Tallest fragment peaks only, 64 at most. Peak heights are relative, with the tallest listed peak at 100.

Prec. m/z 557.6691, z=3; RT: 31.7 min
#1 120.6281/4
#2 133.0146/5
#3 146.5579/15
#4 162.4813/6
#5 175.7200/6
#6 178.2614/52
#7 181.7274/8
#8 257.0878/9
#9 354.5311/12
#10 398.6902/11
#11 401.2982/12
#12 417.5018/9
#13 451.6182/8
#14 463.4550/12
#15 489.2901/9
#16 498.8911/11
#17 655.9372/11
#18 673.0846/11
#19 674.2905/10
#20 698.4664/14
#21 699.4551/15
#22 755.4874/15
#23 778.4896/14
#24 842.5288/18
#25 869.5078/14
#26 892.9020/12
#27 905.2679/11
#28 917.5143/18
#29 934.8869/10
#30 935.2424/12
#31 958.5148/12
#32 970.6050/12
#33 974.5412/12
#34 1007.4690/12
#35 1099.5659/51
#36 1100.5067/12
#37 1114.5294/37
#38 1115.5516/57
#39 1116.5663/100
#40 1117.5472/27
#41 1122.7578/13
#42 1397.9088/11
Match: RVKLPSGSKKVISSAN
Assignment confidence: 0.99
Could also be: nothing close
Mods: none; Monoisotopic mass: 1669.9839 Da; Precursor error: +0.9 ppm; Share of listed intensity explained: 21%; Protein: Large ribosomal subunit protein uL2 (RPL8, P62917); Location: 147-162; Species: Homo sapiens
Peak identities:
| m/z | ion |
|---|---|
| 401.30 | c(3) |
| 655.94 | c(12)++ |
| 698.47 | c(6) |
| 699.46 | c(13)++ |
| 755.49 | c(7) |
| 778.49 | c(15)++ |
| 842.53 | c(8) |
| 917.51 | z(9) |
| 970.61 | c(9) |
| 974.54 | z(10) |
| 1397.91 | c(13) |

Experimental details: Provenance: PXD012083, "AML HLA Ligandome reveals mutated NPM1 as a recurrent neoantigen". The biological material was derived from Homo sapiens. Recorded for this sample: clinical group: acute myeloid leukemia; extract: HLA-bound peptides (immunoprecipitation). Measurement was carried out with no protease digestion. Fragment ions were generated by EThcD.